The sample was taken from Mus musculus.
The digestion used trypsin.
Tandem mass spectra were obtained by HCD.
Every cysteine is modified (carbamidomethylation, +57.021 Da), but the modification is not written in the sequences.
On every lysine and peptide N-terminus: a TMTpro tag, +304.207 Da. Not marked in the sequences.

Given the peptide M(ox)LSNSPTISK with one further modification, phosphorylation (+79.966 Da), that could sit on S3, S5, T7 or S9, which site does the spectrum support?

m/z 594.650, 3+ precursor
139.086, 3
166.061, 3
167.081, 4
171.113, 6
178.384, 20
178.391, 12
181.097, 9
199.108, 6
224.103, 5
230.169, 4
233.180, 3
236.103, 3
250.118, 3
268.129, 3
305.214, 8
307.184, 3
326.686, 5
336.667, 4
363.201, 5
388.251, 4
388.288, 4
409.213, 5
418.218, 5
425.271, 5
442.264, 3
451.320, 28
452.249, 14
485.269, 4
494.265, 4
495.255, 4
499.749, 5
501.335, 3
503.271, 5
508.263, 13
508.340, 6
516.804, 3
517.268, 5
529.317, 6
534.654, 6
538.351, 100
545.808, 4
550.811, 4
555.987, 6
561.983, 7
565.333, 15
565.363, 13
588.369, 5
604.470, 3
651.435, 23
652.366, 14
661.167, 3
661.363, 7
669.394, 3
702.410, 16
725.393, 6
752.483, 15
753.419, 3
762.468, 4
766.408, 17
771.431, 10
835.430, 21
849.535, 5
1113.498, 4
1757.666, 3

The site is S5: M(ox)LSNS(ph)PTISK. Localization to S5 is in line with b3 at 652.366 and b4 at 766.408; localization to S3 is not. Modification at S5 explains y5(2+) at 425.271, y4 at 752.483 and y5 at 849.535; modification at T7 does not. Supporting ion data: y2 at 538.351, y3 at 651.435 and y4 at 752.483. Fit: S5, not S9.

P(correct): 0.99
Fragment matches:
171.113,int. PT-CO
181.097,int. PT-H2O
199.108,int. PT
305.214,intact tag
425.271,y5(2+)
451.320,y1
452.249,b1
501.335,b2-CH4SO
516.804,y7-H3PO4(2+)
538.351,y2
565.333,b2
588.369,b3-CH4SO
651.435,y3
652.366,b3
702.410,b4-CH4SO
752.483,y4
766.408,b4
835.430,b5-H3PO4
849.535,y5
1113.498,b7-H2O